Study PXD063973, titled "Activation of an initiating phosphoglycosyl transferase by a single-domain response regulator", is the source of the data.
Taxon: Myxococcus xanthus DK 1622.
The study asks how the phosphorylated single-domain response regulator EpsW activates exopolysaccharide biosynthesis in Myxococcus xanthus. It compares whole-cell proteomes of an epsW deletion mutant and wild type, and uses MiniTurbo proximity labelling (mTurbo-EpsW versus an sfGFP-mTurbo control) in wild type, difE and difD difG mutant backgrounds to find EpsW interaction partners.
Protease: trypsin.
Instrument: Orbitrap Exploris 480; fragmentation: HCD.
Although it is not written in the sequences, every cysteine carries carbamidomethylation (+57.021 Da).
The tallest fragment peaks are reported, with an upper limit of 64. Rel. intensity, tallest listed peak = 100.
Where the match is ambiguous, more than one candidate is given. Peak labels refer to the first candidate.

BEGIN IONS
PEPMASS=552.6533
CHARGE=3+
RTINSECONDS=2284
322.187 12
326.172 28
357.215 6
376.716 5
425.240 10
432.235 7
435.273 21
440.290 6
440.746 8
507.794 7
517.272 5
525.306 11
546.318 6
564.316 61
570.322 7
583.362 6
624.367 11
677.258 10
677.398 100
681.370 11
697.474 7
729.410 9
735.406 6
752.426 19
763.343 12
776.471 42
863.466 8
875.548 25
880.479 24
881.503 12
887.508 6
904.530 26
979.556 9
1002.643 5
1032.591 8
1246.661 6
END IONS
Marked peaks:
677.398 y5
564.316 y4
776.471 y6
326.172 internal PLD
904.530 y7
880.479 b8
435.273 y3
752.426 b7
322.187 y2
525.306 b5
624.367 b6
425.240 internal PLDV
979.556 b9
863.466 b8-NH3
440.746 b8++
1032.591 y8
507.794 y8-H2O++
432.235 b8-NH3++
735.406 b7-NH3
1246.661 y10
887.508 y7-NH3
376.716 b7++
Peptide call: AKPLDVQQVLELFR
Confidence: confident, 99%
Alternative assignments: -
Precursor error: -1.6 ppm | Matched intensity: 78% | Bonds covered: 9 of 13 | Organism: Myxococcus xanthus | Order not fixed by the main ion series: A1-L4, F13-R14